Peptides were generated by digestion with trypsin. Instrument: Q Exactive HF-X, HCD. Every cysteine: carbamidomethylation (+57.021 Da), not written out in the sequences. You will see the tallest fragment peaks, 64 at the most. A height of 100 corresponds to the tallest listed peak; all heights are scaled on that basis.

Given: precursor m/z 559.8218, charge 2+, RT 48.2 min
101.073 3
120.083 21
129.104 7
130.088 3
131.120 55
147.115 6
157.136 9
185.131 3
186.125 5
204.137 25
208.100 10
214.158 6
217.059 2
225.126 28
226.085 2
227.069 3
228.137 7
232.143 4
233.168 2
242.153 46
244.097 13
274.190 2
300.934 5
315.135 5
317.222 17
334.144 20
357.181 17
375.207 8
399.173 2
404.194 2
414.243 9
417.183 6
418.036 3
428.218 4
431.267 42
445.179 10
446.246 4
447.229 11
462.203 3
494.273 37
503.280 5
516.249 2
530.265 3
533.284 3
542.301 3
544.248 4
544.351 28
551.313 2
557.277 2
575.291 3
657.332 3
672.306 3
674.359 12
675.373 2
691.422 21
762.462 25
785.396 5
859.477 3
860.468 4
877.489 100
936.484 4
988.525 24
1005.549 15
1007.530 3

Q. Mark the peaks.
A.
101.073 Imm-Q
120.083 Imm-F
129.104 y1-H2O
130.088 y1-NH3
147.115 y1
186.125 y2-H2O
204.137 y2
214.158 a2
225.126 b2-NH3
228.137 internal-IN
242.153 b2
244.097 internal-QD
315.135 internal-QDA
317.222 y3
334.144 internal-DAF
357.181 b3
375.207 internal-FIN
414.243 y4-NH3
428.218 b4
431.267 y4
446.246 internal-AFIN
447.229 internal-DAFI
462.203 internal-QDAF
494.273 y9-H2O++
503.280 y9++
544.351 y5
551.313 p-NH3++
557.277 b5-H2O
575.291 b5
691.422 y6
762.462 y7
785.396 b7-NH3
859.477 y8-H2O
860.468 y8-NH3
877.489 y8
988.525 y9-NH3
1005.549 y9

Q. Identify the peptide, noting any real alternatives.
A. IQDAFINIGK (0.99)